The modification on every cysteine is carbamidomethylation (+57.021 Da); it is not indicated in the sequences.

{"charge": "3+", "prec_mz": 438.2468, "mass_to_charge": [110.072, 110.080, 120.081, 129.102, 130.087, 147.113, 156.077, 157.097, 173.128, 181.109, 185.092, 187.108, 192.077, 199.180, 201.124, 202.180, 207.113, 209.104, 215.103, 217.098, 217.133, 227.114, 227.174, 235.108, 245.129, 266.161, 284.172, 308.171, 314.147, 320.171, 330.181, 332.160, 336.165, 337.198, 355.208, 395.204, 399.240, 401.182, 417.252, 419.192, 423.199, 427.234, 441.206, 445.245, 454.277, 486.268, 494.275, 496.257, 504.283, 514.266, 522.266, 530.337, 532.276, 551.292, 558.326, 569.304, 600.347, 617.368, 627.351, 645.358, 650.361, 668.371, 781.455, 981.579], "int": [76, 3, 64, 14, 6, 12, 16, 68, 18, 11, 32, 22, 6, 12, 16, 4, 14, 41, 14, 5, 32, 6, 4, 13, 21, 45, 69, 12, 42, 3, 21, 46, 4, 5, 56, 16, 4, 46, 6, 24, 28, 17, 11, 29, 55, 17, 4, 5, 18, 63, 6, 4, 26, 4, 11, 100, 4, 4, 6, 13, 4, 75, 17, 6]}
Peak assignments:
  110.072 immonium H
  120.081 immonium F
  129.102 y1-H2O+
  130.087 y1-NH3+
  147.113 y1+
  157.097 a2+
  173.128 int SL-CO
  181.109 int AH-CO
  185.092 b2+
  187.108 int VD-CO
  199.180 int LI-CO
  201.124 int SL
  207.113 int FS-CO
  209.104 int AH
  215.103 int VD
  217.098 int FS-H2O
  217.133 int PF-CO
  227.174 int LI
  235.108 int FS
  245.129 int PF
  266.161 y2-H2O+
  284.172 y2+
  308.171 int VAH
  314.147 b3-H2O+
  332.160 b3+
  337.198 y3-H2O+
  355.208 y3+
  401.182 b4-H2O+
  419.192 b4+
  423.199 int DVAH
  445.245 int PFSL
  454.277 y4+
  504.283 a5+
  514.266 b5-H2O+
  532.276 b5+
  551.292 y5-H2O+
  558.326 int PFSLI
  569.304 y5+
  617.368 a6+
  627.351 b6-H2O+
  645.358 b6+
  650.361 y6-H2O+
  668.371 y6+
  781.455 y7+
  981.579 y9+
Peptide call: SPFSLIVDVAHK
Confidence in the match: highly likely, 95%
Modifications: none; Molecular formula: C61H97N15O17; Intensity explained: 89%; Bonds covered: 10 of 11; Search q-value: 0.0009; Species: Verticillium dahliae; Neutral mass: 1311.719 Da; Cleavage: one end was not made by the enzyme

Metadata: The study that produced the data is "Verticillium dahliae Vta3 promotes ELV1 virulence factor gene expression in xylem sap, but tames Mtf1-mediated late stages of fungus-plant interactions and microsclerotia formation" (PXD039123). The sample analysed here came from Verticillium dahliae JR2. Mycelium grown 5 days in potato dextrose medium; protein extraction, GFP-Trap agarose pull-down, chloroform-methanol extraction, trypsin digest with RapiGest, StageTip cleanup; nanoLC-MS/MS on Q Exactive HF (HCD), MaxQuant/Perseus label-free analysis. Experimental condition: strain: JR2; material: mycelium; medium: potato dextrose medium; time: 5 days growth; extract: GFP-Trap pull-down eluate. Digestion of the proteins employed trypsin. Instrument = Q Exactive HF. Fragment m/z values are singly charged equivalents where a charge could be assigned, and as recorded otherwise.